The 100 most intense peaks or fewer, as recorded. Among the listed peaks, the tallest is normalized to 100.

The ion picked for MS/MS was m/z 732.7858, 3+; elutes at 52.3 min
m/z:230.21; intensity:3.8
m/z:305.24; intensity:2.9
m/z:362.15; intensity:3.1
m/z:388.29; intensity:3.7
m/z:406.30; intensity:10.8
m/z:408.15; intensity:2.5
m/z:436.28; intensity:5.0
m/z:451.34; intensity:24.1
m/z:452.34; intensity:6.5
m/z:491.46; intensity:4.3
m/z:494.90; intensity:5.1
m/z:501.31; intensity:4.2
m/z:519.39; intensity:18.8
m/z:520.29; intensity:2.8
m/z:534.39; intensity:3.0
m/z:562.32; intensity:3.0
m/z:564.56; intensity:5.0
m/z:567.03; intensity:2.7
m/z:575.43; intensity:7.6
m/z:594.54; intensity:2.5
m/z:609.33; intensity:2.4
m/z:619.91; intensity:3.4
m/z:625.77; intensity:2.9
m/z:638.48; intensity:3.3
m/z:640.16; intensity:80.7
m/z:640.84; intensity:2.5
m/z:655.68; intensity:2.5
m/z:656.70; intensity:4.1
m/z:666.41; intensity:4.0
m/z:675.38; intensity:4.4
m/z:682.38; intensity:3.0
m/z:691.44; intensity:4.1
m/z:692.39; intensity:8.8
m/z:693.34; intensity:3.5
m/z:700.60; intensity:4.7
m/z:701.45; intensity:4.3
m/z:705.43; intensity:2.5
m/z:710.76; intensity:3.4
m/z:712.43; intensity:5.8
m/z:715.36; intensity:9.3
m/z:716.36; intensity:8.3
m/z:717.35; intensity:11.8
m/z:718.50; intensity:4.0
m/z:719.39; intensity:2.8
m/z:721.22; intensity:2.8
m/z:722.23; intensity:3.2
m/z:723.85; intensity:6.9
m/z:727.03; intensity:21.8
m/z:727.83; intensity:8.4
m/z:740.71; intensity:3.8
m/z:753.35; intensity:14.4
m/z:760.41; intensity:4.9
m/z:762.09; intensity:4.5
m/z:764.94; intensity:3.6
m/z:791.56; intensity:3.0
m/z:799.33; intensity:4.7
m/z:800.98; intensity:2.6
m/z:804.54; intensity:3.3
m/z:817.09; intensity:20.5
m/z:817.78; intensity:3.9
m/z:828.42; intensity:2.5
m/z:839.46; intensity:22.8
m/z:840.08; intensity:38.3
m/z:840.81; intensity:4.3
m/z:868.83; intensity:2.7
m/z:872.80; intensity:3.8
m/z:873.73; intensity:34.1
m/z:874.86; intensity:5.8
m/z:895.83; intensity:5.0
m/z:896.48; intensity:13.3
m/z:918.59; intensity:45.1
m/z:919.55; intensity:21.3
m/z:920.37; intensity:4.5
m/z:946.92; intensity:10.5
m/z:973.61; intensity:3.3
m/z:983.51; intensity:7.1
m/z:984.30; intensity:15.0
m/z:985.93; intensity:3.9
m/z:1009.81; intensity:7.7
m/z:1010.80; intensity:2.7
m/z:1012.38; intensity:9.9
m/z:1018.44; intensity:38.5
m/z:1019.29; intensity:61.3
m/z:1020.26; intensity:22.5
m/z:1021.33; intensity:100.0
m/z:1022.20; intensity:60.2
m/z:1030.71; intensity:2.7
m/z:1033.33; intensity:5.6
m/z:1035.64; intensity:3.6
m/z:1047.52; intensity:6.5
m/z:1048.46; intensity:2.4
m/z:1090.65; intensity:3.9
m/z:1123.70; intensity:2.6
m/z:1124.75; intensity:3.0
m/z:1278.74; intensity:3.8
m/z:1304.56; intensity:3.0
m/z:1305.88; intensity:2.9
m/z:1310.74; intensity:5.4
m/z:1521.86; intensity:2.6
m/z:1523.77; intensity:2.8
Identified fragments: b1 (406.30); y1 (451.34); y1 13C (452.34); a2 (491.46); b2-H2O (501.31); b2 (519.39); b2 13C (520.29); y2 (564.56); b5++ (575.43); b6++ (640.16); y3 (692.39); y3 13C (693.34); b4 (717.35); b4 13C (718.50); precursor-H2O+++ (727.03); b8++ (753.35); y4-NH3 (804.54); b9++ (817.09); y9++ (839.46); b10++ (873.73); y10++ (896.48); y5 (918.59); y5 13C (919.55); b6 (1278.74)
Peptide call: [+304.2071]-TIPTK[+304.2071]EPEQIK[+304.2071] (0.99)
Matched intensity: 39%
Protein match: Protein prune homolog 2 (PRUNE2, Q8WUY3)
Taxon: Homo sapiens

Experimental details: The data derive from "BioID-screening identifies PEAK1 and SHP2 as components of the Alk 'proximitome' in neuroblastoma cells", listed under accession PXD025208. Sample origin: Homo sapiens. Recorded for this sample: strain: neuroblastoma cell line expressing inducible ALK-BirA*; material: cells; extract: streptavidin pull-down of biotinylated proteins. Proteins were cut into peptides with trypsin. Fragmentation by CID; spectra measured on Orbitrap Fusion Lumos. Fragment tolerance: 0.5 m/z.